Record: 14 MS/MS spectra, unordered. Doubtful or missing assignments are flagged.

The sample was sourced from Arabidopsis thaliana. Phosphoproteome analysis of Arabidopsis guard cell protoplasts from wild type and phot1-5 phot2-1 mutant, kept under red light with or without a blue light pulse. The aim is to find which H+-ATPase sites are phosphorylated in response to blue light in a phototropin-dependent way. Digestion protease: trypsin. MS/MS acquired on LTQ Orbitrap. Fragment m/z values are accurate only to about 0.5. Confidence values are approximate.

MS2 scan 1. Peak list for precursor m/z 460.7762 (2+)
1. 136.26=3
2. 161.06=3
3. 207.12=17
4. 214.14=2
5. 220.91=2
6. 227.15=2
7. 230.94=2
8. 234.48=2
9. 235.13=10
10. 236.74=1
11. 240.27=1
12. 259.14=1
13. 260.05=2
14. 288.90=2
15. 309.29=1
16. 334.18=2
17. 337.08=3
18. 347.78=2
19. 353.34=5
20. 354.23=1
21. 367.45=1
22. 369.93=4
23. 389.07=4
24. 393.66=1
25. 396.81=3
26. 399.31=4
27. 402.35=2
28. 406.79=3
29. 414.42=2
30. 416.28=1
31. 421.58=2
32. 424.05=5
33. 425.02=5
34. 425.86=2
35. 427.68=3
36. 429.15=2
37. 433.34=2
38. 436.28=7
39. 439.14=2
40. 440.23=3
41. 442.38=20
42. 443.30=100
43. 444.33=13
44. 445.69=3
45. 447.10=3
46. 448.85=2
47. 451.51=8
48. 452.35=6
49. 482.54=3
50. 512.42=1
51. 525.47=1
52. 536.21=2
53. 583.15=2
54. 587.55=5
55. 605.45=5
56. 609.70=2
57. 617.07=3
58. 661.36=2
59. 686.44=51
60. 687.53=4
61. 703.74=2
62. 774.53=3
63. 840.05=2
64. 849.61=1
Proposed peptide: AYVDLVLK (prob. 80%); else another sequence or form (prob. 20%)
Fragment assignments: y6 686.44 | a2 207.12 | b2 235.13 | y6 isotope 687.53 | b7 774.53 | imm. Y 136.26 | y2 260.05

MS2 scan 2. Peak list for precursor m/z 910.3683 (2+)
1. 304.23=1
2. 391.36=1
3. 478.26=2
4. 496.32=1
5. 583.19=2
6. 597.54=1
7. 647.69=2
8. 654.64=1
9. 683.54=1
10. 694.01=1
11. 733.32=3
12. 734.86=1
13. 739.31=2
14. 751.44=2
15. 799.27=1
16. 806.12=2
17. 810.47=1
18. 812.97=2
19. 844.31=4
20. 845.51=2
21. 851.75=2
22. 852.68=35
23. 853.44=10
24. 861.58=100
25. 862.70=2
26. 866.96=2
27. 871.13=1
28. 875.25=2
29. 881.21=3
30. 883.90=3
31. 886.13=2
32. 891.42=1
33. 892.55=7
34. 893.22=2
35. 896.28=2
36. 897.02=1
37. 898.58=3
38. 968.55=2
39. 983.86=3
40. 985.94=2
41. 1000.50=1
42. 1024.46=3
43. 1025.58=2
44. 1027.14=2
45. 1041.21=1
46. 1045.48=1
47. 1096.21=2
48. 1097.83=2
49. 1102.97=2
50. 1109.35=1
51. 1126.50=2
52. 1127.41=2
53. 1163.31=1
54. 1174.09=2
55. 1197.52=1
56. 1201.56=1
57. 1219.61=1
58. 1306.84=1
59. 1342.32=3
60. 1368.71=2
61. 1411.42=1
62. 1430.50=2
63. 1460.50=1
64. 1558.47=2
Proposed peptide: (+42.01)-S(+79.97)AGNGNATNGDGGFSFPK (prob. 80%); else another sequence or form (prob. 20%)
Fragment assignments: precursor-H3PO4 2+ 861.58 | b14 1342.32 | a9 881.21 | y7 739.31 | y4 478.26

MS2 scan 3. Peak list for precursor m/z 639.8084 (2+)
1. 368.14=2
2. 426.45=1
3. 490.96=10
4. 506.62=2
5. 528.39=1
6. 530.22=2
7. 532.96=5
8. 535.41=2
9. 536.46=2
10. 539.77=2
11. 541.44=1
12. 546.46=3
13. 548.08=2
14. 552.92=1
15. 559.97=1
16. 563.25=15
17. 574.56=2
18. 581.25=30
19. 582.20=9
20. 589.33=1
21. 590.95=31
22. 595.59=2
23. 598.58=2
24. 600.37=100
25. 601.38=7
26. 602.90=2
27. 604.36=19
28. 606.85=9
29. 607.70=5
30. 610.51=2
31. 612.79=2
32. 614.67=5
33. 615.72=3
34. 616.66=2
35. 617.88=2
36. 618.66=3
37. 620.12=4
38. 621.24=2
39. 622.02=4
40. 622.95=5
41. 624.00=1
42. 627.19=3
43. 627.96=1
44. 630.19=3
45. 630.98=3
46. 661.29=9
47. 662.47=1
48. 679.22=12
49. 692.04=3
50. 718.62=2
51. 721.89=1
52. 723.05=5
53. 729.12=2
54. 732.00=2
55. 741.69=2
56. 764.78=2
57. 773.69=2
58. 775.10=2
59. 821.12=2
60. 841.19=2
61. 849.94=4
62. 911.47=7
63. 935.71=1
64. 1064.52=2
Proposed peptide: SLS(+79.97)PTLPPSGSR (prob. 60%); else another sequence or form (prob. 40%)
Fragment assignments: y6 600.37 | precursor-H3PO4 2+ 590.95 | b6-H3PO4 581.25 | b6 679.22 | y10-H3PO4 2+ 490.96 | b6-H3PO4 isotope 582.20 | b6-H2O 661.29 | y9 911.47 | y6 isotope 601.38 | precursor-H2O 2+ 630.98 | b3 368.14 | y10 2+ 539.77 | b6-H2O isotope 662.47

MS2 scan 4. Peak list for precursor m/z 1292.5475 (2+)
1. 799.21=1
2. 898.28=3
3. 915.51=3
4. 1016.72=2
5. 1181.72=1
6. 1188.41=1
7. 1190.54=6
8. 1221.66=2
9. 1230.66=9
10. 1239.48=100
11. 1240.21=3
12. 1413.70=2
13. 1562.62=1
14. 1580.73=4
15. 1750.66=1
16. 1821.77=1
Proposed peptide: none found

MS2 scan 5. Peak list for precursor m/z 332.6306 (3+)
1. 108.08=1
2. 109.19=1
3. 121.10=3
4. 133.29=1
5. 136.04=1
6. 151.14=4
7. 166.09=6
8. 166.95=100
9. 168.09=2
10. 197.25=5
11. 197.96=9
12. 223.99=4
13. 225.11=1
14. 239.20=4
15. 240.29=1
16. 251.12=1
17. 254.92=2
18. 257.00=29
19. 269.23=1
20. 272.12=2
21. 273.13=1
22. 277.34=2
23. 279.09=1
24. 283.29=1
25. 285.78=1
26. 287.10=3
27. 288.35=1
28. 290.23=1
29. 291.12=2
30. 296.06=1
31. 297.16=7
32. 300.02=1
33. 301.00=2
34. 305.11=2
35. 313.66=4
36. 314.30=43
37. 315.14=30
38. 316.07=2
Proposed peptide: unassigned

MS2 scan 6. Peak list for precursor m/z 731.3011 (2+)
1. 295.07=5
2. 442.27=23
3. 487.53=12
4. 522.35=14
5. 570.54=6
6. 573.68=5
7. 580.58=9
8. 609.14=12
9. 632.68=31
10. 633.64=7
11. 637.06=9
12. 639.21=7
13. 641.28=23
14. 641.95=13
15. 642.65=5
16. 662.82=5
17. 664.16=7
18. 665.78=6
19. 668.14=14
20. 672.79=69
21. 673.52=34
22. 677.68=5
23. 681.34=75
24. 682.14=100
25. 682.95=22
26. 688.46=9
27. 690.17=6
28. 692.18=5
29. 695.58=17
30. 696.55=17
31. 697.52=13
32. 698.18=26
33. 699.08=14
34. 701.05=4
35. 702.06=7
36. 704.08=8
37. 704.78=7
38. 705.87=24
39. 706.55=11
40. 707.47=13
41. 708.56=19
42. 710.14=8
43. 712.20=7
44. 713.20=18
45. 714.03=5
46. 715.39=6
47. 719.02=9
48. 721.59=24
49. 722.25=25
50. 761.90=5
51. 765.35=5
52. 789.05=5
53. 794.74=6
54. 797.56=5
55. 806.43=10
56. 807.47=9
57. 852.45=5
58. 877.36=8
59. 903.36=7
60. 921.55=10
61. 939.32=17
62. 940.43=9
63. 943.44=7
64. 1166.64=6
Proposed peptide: unassigned

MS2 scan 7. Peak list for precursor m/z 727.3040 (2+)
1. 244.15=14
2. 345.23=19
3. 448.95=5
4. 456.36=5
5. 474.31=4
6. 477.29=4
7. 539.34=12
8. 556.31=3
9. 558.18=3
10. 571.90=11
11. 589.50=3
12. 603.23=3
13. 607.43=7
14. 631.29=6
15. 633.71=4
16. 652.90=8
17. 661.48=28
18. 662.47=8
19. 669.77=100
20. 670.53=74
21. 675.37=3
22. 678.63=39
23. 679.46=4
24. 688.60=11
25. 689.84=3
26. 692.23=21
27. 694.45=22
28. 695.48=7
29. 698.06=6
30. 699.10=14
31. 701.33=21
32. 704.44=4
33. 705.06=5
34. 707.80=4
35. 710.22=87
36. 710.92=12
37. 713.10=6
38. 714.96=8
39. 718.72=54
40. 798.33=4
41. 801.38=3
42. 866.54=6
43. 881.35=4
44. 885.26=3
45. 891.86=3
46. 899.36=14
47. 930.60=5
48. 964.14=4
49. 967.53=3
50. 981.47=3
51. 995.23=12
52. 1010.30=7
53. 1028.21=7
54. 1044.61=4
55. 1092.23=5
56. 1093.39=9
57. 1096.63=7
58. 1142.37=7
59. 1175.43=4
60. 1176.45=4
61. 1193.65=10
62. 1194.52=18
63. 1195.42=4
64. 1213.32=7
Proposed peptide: no confident match

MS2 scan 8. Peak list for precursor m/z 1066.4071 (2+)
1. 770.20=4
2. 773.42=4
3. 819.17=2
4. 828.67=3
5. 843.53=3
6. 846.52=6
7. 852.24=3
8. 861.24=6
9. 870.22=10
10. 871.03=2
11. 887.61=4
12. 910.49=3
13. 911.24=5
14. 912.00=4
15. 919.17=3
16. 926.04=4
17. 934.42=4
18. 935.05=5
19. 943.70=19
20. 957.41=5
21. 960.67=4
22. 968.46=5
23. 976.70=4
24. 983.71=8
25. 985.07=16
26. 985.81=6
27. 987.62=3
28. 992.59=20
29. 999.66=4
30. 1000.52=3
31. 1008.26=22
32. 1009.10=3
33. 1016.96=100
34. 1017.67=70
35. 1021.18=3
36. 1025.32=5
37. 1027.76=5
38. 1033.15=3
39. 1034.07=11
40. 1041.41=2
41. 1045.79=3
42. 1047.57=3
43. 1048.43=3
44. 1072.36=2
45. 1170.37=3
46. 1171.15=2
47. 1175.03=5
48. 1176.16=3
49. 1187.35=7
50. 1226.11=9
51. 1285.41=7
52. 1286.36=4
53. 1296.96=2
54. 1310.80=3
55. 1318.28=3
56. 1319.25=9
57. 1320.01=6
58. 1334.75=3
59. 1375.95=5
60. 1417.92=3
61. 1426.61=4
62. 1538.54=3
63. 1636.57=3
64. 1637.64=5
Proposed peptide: not identified

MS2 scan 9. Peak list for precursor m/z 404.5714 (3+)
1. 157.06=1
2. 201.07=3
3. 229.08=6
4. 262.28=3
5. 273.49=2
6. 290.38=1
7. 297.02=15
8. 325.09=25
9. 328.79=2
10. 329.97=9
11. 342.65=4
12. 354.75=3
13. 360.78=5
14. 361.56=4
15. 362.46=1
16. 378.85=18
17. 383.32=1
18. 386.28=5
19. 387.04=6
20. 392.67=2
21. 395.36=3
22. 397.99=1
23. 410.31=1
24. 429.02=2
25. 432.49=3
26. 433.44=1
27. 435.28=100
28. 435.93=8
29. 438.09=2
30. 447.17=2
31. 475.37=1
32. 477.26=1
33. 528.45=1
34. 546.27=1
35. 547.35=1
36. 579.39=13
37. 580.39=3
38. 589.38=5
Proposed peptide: EGGVLPGIKVDK (prob. 65%); else another sequence or form (prob. 35%)
Fragment assignments: y8 2+ 435.28 | b4-H2O 325.09 | y7 2+ 378.85 | b7-H2O 2+ 297.02 | y2 262.28

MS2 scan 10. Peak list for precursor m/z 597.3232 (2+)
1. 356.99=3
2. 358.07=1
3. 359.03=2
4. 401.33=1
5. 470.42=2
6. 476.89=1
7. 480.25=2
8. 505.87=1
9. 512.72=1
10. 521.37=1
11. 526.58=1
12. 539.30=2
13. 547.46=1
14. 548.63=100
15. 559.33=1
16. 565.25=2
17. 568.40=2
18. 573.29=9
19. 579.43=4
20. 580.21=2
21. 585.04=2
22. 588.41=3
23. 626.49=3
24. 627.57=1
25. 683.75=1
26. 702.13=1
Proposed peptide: LQRLDS(+79.97)ILR (prob. 50%); else another sequence or form (prob. 50%)
Fragment assignments: precursor-H3PO4 2+ 548.63 | b5 626.49 | precursor-H2O 2+ 588.41 | y4 568.40 | y4-H3PO4 470.42 | b5 isotope 627.57

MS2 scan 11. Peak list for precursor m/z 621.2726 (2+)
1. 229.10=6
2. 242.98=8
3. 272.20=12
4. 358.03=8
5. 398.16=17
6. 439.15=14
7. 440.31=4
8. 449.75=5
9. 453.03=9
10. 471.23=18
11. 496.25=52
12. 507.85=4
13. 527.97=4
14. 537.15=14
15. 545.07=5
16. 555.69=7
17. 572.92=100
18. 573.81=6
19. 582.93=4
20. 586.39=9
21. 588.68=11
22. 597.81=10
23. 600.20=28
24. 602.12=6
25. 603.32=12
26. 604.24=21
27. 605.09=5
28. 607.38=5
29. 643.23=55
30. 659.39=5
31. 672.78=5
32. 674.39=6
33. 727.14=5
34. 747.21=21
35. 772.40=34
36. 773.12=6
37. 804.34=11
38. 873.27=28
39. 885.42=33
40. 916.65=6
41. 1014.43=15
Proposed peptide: unassigned

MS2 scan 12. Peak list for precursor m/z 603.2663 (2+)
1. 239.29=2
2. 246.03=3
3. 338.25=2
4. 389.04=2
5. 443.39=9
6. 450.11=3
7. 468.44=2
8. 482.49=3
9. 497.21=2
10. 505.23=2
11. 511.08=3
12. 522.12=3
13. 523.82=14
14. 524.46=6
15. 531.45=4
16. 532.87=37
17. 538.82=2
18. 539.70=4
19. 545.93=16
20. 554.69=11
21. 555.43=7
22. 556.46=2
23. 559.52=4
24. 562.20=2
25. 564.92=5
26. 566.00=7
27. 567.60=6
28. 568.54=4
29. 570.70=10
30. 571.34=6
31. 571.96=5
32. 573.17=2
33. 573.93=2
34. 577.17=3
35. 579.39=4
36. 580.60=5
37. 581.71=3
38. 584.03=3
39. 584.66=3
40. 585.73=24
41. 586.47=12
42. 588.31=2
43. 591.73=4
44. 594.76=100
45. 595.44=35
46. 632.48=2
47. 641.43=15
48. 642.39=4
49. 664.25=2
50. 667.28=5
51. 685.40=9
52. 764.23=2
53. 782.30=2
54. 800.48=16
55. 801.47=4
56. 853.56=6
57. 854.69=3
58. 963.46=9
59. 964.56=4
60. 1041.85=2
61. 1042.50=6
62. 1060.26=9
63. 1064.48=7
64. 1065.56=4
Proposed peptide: unidentified

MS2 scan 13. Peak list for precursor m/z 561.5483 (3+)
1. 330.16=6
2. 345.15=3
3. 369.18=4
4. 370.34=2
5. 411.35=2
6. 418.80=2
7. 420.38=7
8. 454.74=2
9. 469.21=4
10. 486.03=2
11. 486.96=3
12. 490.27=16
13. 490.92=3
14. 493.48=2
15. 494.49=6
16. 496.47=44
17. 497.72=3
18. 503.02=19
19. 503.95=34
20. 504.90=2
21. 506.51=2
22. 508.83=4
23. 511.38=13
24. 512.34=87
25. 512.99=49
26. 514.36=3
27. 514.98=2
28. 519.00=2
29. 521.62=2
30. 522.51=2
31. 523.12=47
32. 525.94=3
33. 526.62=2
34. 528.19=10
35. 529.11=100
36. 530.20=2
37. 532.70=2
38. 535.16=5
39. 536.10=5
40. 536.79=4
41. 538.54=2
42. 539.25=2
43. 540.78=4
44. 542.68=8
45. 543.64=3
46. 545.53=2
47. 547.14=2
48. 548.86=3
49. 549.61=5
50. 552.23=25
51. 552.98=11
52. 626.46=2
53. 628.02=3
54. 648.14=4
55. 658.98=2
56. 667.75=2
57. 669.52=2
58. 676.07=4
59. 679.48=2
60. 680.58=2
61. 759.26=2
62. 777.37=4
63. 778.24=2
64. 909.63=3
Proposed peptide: no peptide assigned

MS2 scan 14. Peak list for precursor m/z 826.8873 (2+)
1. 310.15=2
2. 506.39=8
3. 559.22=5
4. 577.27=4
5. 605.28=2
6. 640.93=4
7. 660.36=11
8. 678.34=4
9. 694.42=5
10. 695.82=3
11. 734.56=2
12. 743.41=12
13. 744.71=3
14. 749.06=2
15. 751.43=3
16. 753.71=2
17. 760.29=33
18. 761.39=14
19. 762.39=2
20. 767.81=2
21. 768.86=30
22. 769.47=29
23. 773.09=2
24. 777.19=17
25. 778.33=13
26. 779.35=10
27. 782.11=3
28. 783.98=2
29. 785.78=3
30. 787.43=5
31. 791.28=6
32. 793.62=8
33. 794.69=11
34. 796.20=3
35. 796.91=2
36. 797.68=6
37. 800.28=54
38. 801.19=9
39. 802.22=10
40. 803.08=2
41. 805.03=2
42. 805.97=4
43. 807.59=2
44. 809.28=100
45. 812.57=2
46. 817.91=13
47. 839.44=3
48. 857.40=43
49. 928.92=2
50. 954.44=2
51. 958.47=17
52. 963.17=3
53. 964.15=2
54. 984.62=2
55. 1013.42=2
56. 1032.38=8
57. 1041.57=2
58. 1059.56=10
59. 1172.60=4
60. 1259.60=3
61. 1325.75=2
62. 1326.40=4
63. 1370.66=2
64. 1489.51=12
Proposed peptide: QHQSLTTPSS(+79.97)PVYK (prob. 90%); else QHQSLTTPS(+79.97)SPVYK (prob. 10%)
The site of the modification is ambiguous.
Molecular formula: C69H110N19O26P
Fragment assignments, assuming the first: y7 857.40 | y6 760.29 | y8 958.47 | y6 isotope 761.39 | precursor-H2O 2+ 817.91 | y6-NH3 743.41 | y9 1059.56 | y4 506.39 | y12 2+ 694.42 | b5-NH3 577.27 | b6-NH3 678.34 | y10 1172.60 | y11 1259.60 | y7-H2O 839.44 | y12-NH3 1370.66 | b12-H2O 1325.75 | y2 310.15 | y9-H2O 1041.57